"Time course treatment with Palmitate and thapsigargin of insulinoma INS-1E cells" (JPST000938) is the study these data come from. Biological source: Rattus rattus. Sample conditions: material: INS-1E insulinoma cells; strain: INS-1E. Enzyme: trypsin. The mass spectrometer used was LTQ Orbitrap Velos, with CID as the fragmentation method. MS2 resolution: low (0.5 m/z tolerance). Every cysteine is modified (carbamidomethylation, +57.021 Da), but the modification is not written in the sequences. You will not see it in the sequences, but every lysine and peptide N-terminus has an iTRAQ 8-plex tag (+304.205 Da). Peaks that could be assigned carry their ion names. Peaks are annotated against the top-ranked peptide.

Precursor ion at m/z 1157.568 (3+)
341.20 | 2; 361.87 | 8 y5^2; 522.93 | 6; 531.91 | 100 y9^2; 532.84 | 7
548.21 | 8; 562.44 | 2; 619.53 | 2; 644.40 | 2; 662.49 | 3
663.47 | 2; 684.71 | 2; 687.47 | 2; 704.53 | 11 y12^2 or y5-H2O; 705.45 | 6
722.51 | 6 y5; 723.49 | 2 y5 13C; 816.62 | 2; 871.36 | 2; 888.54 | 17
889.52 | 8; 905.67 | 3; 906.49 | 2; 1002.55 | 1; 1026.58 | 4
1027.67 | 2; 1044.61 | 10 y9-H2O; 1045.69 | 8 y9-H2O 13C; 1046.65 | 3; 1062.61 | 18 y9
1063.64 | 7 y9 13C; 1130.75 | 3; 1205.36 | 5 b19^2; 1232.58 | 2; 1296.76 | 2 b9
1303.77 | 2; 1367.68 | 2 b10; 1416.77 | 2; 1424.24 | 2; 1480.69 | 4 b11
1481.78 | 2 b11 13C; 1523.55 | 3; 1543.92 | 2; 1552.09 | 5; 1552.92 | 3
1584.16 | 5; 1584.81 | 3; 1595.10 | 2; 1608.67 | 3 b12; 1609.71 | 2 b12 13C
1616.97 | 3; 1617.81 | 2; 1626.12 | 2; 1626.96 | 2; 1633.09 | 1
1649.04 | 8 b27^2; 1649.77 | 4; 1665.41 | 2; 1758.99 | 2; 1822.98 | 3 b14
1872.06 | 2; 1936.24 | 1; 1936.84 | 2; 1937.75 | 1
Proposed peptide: GSLGM(ox)NCQQALQTLIQETDPGADYRIDR
Match probability: 0.90
Mods: oxidation on M5 | Monoisotopic mass: 3469.6873 Da | Share of listed intensity explained: 58% | Backbone bonds with an ion: 8 of 27 | Protein match: Golgi apparatus protein 1 (Glg1, Q62638) | Location: 466-493 | Neutral mass: 3469.682 Da | Stretches of unproven order: G1-Q9, T13-L14, I15-D19, P20-D23, Y24-D27